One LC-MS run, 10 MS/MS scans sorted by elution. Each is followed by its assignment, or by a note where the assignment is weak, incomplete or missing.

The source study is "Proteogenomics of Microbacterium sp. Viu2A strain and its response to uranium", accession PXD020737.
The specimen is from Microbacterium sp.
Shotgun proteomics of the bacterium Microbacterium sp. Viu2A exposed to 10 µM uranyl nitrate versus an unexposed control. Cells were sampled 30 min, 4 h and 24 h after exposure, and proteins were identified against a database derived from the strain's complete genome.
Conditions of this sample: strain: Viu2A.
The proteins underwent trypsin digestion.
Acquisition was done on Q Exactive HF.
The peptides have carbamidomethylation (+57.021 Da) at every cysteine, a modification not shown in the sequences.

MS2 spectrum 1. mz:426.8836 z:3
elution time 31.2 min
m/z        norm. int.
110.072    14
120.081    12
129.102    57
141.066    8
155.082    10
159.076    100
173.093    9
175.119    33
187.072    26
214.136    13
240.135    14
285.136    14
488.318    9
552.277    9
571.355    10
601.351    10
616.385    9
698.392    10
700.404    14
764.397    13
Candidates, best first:
1) DAAEKEM(ox)SLIR (fairly confident, 90%)
Modified residues: oxidation on M7 | Elemental formula: C52H91N15O20S | Theoretical neutral mass: 1277.6286 Da | Precursor error: +0.3 ppm | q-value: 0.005
Interpreted peaks: {"a2": 159.076, "y1": 175.119, "b2": 187.072, "y6-CH4SO": 700.404, "y6": 764.397, "y5-CH4SO": 571.355, "y4": 488.318}

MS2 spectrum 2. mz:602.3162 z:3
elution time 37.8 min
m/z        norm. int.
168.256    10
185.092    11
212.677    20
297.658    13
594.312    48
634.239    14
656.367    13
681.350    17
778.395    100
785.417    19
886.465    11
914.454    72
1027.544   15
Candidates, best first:
1) VRTEGIEELPSPHQGR (fairly confident, 90%)
Modified residues: none | Elemental formula: C76H125N25O26 | Theoretical neutral mass: 1803.9228 Da | Precursor error: +2.2 ppm | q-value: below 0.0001
Interpreted peaks: {"y7": 778.395, "b8": 914.454, "y5": 594.312, "b7": 785.417, "y6": 681.350, "b9": 1027.544, "b6": 656.367, "y5++": 297.658, "a8": 886.465, "int PS": 185.092}

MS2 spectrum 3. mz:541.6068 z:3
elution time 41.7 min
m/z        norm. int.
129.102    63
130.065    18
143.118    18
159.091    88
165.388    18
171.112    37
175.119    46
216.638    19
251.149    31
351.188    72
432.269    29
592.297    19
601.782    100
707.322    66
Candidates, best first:
1) VALHWEGEPGDTRR (fairly confident, 90%)
Modified residues: none | Elemental formula: C70H107N23O22 | Theoretical neutral mass: 1621.7961 Da | Precursor error: +1.5 ppm | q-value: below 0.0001
Interpreted peaks: {"y10++": 601.782, "imm W": 159.091, "y6++": 351.188, "y1": 175.119, "b2": 171.112, "int LH": 251.149, "y3": 432.269, "y3++": 216.638, "a2": 143.118}

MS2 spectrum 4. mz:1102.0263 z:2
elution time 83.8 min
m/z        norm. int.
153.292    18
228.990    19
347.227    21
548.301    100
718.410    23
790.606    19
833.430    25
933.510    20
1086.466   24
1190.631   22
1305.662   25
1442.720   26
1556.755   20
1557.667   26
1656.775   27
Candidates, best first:
1) IAYNADGGHDAWVDAVSNSIK (tentative, 60%)
Interpreted peaks: {"y5": 548.301, "y8": 833.430, "y7": 718.410, "y3": 347.227}

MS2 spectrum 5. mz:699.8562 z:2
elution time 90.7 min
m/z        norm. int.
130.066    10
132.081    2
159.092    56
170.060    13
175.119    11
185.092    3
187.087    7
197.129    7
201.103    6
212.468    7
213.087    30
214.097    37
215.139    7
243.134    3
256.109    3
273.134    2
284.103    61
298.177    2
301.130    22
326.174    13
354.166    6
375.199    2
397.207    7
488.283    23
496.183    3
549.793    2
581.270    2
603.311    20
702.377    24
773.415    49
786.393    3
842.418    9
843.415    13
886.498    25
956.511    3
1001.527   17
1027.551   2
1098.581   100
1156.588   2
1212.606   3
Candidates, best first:
1) WNPDIAVDLAER (confident, 99%)
Modified residues: none | Elemental formula: C62H95N17O20 | Theoretical neutral mass: 1397.6939 Da | Precursor error: +2.8 ppm | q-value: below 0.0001
Interpreted peaks: {"y10": 1098.581, "b2-NH3": 284.103, "imm W": 159.092, "y7": 773.415, "int PD": 213.087, "y8": 886.498, "y6": 702.377, "y4": 488.283, "b2": 301.130, "y5": 603.311, "y9": 1001.527, "int PDI": 326.174, "y1": 175.119, "int PDIA": 397.207, "b4-NH3": 496.183, "int PD-CO": 185.092, "y10++": 549.793, "a2": 273.134, "y3": 375.199}

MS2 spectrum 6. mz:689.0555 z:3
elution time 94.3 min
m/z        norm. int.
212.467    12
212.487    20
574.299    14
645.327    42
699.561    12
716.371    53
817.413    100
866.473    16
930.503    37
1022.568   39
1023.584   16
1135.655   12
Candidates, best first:
1) QGGRIPVSAVGLITAAAQAER (fairly confident, 90%)
Modified residues: none | Elemental formula: C88H153N29O28 | Theoretical neutral mass: 2064.1440 Da | Precursor error: +0.3 ppm | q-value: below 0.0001
Interpreted peaks: {"y8": 817.413, "y7": 716.371, "y6": 645.327, "b11": 1022.568, "y9": 930.503, "b9": 866.473, "y5": 574.299, "b12": 1135.655}

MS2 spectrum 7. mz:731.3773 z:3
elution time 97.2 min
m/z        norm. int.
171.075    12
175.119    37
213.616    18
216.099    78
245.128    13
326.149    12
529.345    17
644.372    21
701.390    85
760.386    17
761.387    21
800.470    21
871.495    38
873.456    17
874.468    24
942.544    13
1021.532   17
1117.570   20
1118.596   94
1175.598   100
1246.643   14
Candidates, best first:
1) QAAHLIEEATDAAAVGDLAGLR (fairly confident, 90%)
Modified residues: none | Elemental formula: C93H154N28O33 | Theoretical neutral mass: 2191.1233 Da | Precursor error: -6.0 ppm | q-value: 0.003
Interpreted peaks: {"y7": 701.390, "y9": 871.495, "y1": 175.119, "y8": 800.470, "y6": 644.372, "y5": 529.345, "y10": 942.544}

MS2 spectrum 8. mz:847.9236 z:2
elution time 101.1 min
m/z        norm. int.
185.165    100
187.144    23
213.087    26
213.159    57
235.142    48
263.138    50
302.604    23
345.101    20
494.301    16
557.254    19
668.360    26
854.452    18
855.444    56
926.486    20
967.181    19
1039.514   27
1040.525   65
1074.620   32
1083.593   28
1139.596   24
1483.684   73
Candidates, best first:
1) VLDNDVNAWSSSFLK (fairly confident, 90%)
Modified residues: none | Elemental formula: C76H115N19O25 | Theoretical neutral mass: 1693.8312 Da | Precursor error: +0.9 ppm | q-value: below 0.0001
Interpreted peaks: {"a2": 185.165, "b2": 213.159, "y9": 1039.514, "y6": 668.360, "int DND": 345.101, "b5": 557.254, "y7": 854.452, "y4": 494.301}

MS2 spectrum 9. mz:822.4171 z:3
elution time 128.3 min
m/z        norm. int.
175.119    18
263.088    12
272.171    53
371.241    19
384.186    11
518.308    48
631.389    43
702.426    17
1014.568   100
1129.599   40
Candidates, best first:
1) EGPSFGTVFTAEIDPSQAIFVPR (fairly confident, 90%)
Modified residues: none | Elemental formula: C113H169N27O35 | Theoretical neutral mass: 2464.2274 Da | Precursor error: +0.8 ppm | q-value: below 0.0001
Interpreted peaks: {"y9": 1014.568, "y2": 272.171, "y4": 518.308, "y5": 631.389, "y10": 1129.599, "y3": 371.241, "y1": 175.119, "y6": 702.426, "int PSQA": 384.186}

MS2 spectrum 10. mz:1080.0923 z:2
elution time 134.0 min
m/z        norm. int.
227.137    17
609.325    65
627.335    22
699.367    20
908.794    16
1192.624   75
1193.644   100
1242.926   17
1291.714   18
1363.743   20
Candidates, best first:
1) (ac)-ALLDTAAVAVPLGGPELPQER (tentative, 60%)
Interpreted peaks: {"y11": 1192.624, "b6-H2O": 609.325, "b6": 627.335, "b14": 1291.714, "b2": 227.137}